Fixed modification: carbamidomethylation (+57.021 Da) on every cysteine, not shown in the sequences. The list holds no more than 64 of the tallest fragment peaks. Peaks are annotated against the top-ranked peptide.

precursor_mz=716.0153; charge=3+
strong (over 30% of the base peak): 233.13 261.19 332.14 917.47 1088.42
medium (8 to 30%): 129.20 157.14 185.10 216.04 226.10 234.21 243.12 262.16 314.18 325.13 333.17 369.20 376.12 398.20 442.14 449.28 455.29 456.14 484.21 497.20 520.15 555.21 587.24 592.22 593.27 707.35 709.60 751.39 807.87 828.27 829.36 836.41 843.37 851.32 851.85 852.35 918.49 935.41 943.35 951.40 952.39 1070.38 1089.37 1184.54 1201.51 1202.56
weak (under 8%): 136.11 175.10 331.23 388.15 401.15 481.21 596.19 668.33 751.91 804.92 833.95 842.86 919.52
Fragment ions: y3 = 376.12, y5 = 592.22, y8 = 951.40, y9 = 1088.42, y10 = 1201.51, y10 3+ = 401.15, y14 2+ = 807.87, y15 2+ = 851.85, b3 = 332.14, y9-H2O = 1070.38, b3-H2O = 314.18, a2 = 233.13, b2-H2O or y2-H2O = 243.12, y2 or b2 = 261.19, y17 2+ or b17 2+ = 943.35, y8 isotope = 952.39, y9 isotope = 1089.37
Peptide matches:
  FIAISNGELIHTEESEDNK | 0.98
PTMs: none | Molecular formula: C92H144N24O35 | Calculated monoisotopic mass: 2145.0226 Da | Share of listed intensity explained: 45% | Species: Trichodesmium erythraeum | Stretches of unproven order: F1-A3, N6-L9, T12-E14, S15-E16, D17-K19

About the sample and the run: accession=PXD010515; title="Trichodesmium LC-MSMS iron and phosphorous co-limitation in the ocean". The biological source of the sample is Trichodesmium erythraeum IMS101. Recorded for this sample: strain: IMS101. Digestion protease: trypsin. Instrument = Orbitrap Fusion. Expect fragment mass errors of up to 0.5 m/z.